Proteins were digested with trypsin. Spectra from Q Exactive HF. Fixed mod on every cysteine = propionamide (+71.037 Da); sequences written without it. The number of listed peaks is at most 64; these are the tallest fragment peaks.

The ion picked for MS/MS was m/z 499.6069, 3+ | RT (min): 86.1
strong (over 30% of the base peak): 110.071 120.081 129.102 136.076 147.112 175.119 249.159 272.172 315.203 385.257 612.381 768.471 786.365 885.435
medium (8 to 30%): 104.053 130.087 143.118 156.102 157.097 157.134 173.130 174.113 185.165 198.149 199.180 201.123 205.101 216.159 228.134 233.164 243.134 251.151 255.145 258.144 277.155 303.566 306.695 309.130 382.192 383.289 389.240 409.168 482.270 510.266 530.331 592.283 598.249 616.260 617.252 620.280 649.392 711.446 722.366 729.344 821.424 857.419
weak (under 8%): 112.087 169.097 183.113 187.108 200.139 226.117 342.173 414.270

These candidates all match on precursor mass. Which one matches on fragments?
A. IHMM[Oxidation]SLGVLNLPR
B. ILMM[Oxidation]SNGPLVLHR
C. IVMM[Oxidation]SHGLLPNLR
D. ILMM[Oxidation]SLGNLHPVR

A, peptide IHMM[Oxidation]SLGVLNLPR. Ion types: b and y; matched: 13 for A, 2 for B, 4 for C and 2 for D.

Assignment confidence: fairly confident
Lower-ranked matches: IHM[Oxidation]MSLGVLNLPR (doubtful)
Fragment ions (first sequence):
612.38	y_5
129.10	internal GV-CO
786.37	b_7
768.47	y_7
272.17	y_2
175.12	y_1
385.26	y_3
110.07	immonium H
885.44	b_8
255.15	y_2-NH3
616.26	b_5
228.13	internal LN
598.25	b_5-H2O
157.10	internal GV
482.27	y_4-NH3
251.15	b_2
201.12	internal SL
729.34	b_6
722.37	b_7-CH4SO
306.70	y_5²⁺
382.19	b_3
104.05	immonium M
173.13	internal SL-CO
258.14	internal SLG
711.45	y_6
183.11	internal SL-H2O
200.14	internal LN-CO
112.09	immonium R-NH3